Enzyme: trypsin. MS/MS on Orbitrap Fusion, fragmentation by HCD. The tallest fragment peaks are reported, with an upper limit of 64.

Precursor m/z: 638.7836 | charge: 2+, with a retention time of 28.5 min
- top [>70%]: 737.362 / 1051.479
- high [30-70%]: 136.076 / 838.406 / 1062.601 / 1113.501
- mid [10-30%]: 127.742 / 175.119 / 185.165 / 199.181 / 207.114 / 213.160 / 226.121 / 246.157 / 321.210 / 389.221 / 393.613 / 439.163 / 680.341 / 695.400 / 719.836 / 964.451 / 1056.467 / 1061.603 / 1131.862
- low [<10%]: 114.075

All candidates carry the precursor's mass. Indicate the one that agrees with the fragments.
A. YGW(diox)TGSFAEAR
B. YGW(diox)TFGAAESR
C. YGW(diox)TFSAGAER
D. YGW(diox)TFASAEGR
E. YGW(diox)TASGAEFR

Choose A, YGW(diox)TGSFAEAR.

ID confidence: strong
Fragment ions: 175.12 y1, 246.16 y2, 680.34 y6, 737.36 y7, 838.41 y8, 1056.47 y9, 1113.50 y10, 439.16 b3, 136.08 imm Y